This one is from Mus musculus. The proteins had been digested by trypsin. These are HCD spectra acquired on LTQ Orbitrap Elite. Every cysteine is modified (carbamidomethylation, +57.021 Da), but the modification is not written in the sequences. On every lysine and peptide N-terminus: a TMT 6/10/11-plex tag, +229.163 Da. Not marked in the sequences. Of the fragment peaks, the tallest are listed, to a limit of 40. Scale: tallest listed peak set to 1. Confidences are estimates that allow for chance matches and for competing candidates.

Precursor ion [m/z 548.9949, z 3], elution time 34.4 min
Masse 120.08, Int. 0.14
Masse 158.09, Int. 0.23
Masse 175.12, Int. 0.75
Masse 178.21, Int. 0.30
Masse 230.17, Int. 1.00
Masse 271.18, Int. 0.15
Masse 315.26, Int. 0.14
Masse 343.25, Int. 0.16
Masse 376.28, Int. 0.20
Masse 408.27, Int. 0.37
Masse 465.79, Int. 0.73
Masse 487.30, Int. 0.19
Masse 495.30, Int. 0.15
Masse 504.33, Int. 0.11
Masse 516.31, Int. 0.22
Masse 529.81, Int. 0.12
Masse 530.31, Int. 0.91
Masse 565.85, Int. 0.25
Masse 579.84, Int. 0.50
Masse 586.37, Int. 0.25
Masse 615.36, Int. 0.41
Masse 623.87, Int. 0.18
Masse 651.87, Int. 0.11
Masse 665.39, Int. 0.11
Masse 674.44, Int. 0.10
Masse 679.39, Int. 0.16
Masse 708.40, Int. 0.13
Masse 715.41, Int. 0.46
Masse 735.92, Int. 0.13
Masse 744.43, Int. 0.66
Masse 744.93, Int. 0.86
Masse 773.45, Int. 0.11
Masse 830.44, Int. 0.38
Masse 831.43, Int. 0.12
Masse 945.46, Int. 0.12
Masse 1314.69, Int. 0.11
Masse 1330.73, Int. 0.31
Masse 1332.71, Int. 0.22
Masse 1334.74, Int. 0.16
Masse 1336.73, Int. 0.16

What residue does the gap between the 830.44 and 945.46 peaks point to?
Observed 115.02, residue mass 115.03, matched to aspartate (D).

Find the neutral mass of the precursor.
With 1.00728 as the proton mass, (m/z − 1.00728) × 3 = 1643.963 Da.

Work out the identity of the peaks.
175.12: y1 +R; 487.30: y4 +AQL; 586.37: y5 +V; 715.41: y6 +E; 830.44: y7 +D; 945.46: y8 +D; 651.87: y9(2+) +K; 343.25: b1 +L; 408.27: b3(2+) +KD; 465.79: b4(2+) +D; 530.31: b5(2+) +E; 579.84: b6(2+) +V; 615.36: b7(2+) +A; 679.39: b8(2+) +Q; 158.09: y1-NH3; 271.18: y2-NH3; 315.26: a1; 230.17: cleaved tag

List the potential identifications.
LKDDEVAQLR
Posterior probability: 0.99